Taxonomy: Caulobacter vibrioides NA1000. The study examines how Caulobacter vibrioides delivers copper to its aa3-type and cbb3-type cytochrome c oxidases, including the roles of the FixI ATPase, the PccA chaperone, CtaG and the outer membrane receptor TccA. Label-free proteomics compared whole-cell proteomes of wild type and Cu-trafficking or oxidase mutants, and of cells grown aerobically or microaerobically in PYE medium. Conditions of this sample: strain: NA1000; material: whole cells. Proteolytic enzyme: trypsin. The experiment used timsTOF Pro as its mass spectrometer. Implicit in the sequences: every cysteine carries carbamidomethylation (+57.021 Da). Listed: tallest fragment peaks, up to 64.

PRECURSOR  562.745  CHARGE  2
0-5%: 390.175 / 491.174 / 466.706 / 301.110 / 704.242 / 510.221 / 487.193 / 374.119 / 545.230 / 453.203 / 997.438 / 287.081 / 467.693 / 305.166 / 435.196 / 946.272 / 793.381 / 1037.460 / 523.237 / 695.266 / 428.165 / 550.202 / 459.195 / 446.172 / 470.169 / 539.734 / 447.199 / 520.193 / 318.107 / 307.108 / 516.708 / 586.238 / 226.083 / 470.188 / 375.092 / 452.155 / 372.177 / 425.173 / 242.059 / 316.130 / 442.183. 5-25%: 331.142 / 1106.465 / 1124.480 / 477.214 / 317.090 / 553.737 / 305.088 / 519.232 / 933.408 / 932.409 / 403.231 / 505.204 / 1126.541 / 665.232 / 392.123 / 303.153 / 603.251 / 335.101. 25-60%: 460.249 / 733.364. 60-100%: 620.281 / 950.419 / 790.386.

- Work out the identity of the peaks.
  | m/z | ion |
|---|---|
| 403.231 | y3 |
| 460.249 | y4 |
| 620.281 | y5 |
| 733.364 | y6 |
| 790.386 | y7 |
| 950.419 | y8 |
| 1037.460 | y9 |
| 519.232 | y9^2 |
| 335.101 | b3 |
| 392.123 | b4 |
| 505.204 | b5 |
| 665.232 | b6 |
| 603.251 | y5-NH3 |
| 932.409 | y8-H2O |
| 933.408 | y8-NH3 |
| 466.706 | y8-H2O^2 |
| 510.221 | y9-H2O^2 |
| 317.090 | b3-H2O |
| 374.119 | b4-H2O |
| 487.193 | b5-H2O |
| 704.242 | b7-H2O |
| 307.108 | a3 |
| 477.214 | a5 |
| 553.737 | prec-H2O^2 |
| 1124.480 | prec |
| 287.081 | SCG-H2O internal |
| 305.088 | SCG internal |
| 331.142 | CGL internal |
| 446.172 | CGVE internal |
| 491.174 | CGLC internal |

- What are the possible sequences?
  {"SSCGLCGVER": "99%"}

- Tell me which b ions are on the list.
  b3, b4, b5 and b6.

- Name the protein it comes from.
  Sulfur carrier protein FdhD (fdhD, A0A0H3C7T3), residues 107 to 116.